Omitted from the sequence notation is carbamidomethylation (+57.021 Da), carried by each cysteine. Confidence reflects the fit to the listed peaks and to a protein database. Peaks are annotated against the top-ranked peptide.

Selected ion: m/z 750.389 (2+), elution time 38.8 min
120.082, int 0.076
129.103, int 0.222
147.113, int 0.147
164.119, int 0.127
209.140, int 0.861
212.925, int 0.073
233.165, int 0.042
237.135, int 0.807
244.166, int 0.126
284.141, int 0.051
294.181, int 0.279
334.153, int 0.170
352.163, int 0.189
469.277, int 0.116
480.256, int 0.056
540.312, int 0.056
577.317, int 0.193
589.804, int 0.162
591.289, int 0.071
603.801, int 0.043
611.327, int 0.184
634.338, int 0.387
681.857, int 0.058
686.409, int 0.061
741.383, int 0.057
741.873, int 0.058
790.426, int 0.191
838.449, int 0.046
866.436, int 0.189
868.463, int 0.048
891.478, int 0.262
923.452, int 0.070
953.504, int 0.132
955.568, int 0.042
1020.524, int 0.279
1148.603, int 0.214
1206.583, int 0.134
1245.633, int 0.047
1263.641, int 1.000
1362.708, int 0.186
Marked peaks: 147.113 is y1 +K | 294.181 is y2 +F | 577.317 is y4 +PW | 634.338 is y5 +G | 790.426 is y7 +GV | 891.478 is y8 +T | 1148.603 is y10 +KE | 1263.641 is y11 +D | 1362.708 is y12 +V | 681.857 is y12++ | 237.135 is b2 +HV | 352.163 is b3 +D | 480.256 is b4 +K | 866.436 is b8 | 923.452 is b9 +G | 1020.524 is b10 +P | 1206.583 is b11 +W | 603.801 is b11++ | 129.103 is y1-H2O | 1245.633 is y11-H2O | 334.153 is b3-H2O | 591.289 is b5-H2O | 209.140 is a2 | 838.449 is a8 | 741.383 is prec-H2O++ | 741.873 is prec-NH3++ | 284.141 is int. PW | 120.082 is Imm-F
Putative IDs: {"HVDKETGVGPWFK": "99%"}
Modified residues: none
Chemical formula: C70H102N18O19
Calculated monoisotopic mass: 1498.7569 Da
Cleavages seen: 11 of 12
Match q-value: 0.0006
Source protein: UPF0423 protein BruAb2_0820 (BruAb2_0820, Q577H1)
Observed mass: 1498.763 Da
Stretches of unproven order: G7-V8

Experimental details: Origin (species): Brucella abortus. Brucella abortus was exposed for 3 h to seven single stresses (serum, nutrient starvation, acid/heat/salt/osmotic, peroxide/nitric oxide, oxygen deficiency, iron limitation, polymyxin B) and a combined multi-stress, then compared with a control grown in tryptic soy broth. Label-free proteomics quantified the proteome changes, with two biological and two technical replicates per condition. Experimental condition: strain: 104-M; material: cells. The proteins were cleaved with trypsin. MS used: Q Exactive.